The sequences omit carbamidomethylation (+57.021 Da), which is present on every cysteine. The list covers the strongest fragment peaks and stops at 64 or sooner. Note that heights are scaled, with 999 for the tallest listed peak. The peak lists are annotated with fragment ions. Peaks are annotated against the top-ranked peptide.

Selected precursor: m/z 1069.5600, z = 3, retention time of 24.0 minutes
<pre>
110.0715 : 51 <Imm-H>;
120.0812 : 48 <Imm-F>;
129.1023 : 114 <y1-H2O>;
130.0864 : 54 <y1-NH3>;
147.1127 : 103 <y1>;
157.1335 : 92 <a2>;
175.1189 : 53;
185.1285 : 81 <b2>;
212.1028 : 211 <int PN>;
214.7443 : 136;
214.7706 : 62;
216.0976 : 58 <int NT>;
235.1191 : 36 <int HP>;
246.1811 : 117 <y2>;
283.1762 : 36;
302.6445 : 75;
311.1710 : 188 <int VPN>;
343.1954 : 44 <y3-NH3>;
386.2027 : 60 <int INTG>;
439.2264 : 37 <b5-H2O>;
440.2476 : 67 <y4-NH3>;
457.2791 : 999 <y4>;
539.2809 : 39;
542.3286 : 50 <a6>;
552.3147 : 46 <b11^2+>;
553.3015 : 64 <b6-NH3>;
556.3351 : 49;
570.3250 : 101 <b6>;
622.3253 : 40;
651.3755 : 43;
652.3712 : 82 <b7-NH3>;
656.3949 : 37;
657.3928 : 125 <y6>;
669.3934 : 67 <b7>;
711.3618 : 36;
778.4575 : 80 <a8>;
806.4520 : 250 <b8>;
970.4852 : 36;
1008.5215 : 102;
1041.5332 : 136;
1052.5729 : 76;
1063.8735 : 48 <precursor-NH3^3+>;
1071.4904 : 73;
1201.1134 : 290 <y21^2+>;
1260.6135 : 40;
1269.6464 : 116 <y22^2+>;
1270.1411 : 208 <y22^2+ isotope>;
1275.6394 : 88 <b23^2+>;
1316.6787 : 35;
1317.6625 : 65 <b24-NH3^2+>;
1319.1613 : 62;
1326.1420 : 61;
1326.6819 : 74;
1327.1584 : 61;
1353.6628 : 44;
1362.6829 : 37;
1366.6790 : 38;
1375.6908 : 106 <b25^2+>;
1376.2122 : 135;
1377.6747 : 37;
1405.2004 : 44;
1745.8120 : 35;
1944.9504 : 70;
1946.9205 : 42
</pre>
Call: AINTGLVHPSINQFNREPAVEFDTVPNVK (prob. 0.90)
Chemical formula: C143H224N40O44; Calculated mass: 3205.6520 Da; Precursor mass error: +1.9 ppm; Bonds covered: 9 of 28; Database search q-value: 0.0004; Protein match: 3-oxoacyl-[acyl-carrier-protein] synthase (LOC100838454, I1H029); Location: 406-434; Species: Brachypodium distachyon; Neutral mass: 3205.658 Da

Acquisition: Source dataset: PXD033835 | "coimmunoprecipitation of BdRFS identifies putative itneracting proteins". Source species: Brachypodium distachyon. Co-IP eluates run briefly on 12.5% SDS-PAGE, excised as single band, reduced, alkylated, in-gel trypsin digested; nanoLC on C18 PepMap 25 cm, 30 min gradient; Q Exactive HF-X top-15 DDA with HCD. Experimental condition: material: leaf; health: healthy; extract: co-immunoprecipitation eluate, in-gel trypsin digest. Digestion was done with trypsin. For these spectra the fragmentation method was HCD.